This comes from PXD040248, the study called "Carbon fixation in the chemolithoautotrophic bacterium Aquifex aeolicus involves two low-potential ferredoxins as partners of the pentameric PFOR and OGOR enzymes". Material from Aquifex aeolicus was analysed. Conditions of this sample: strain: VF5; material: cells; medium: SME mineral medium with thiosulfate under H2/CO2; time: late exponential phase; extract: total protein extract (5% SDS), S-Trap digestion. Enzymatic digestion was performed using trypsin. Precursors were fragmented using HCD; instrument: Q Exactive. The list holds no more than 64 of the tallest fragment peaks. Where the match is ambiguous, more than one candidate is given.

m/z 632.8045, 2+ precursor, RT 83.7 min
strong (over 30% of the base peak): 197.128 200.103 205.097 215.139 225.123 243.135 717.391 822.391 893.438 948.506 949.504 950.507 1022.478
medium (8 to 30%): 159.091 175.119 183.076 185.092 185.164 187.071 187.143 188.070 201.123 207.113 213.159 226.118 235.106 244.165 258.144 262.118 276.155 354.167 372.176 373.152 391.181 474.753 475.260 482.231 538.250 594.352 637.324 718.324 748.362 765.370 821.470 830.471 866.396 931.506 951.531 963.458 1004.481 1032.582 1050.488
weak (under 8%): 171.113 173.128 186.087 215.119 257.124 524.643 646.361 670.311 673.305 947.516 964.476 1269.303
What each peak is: {"y2 +EK": 276.155, "y3 +D": 391.181, "y4 +F": 538.250, "y5 +V": 637.324, "y6 +Q": 765.370, "y7 +G": 822.391, "y8 +A": 893.438, "y9 +E": 1022.478, "b2 +EL": 243.135, "b3 +E": 372.176, "y2-H2O": 258.144, "y6-NH3": 748.362, "y9-H2O": 1004.481, "b2-H2O": 225.123, "b3-H2O": 354.167, "b5-H2O": 482.231, "a2": 215.139, "AGQ internal": 257.124}
Candidate: ELEAGQVFDEK
Confidence in the match: 0.99
Alternatives: none close
Mods: none
Calculated mass: 1263.5983 Da
Precursor mass error: -3.0 ppm
Matched intensity: 35%
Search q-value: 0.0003
Source protein: Cysteine--tRNA ligase (cysS, O67163)
Measured neutral mass: 1263.594 Da